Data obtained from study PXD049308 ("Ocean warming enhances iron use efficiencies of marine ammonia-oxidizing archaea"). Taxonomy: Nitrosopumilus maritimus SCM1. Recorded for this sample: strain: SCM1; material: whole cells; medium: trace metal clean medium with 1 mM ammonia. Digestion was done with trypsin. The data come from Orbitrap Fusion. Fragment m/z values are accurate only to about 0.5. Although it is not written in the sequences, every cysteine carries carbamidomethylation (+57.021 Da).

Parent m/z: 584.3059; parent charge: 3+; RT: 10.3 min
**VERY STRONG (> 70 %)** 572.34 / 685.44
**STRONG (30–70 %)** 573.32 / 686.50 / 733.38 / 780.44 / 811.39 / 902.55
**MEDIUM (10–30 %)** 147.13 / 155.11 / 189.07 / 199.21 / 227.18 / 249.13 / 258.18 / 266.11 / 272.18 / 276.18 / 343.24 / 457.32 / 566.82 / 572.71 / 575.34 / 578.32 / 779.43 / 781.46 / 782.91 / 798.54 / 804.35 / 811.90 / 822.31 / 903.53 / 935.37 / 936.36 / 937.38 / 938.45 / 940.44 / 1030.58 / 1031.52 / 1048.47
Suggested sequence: QLSGAHLTYPAAQHTR
Conf.: 0.90
PTMs: none
Precursor error: +2.7 ppm
Backbone bonds with an ion: 4 of 15
From protein: Metal dependent phosphohydrolase (Nmar_1706, A9A2S5)
Stretches of unproven order: L2-A5, H6-Y9, P10-H14, T15-R16
Peak labels: 780.44 is y7, 457.32 is b5, 811.90 is y15²⁺, 258.18 is y2-H2O, 578.32 is precursor-H2O³⁺, 781.46 is y7+i, 276.18 is y2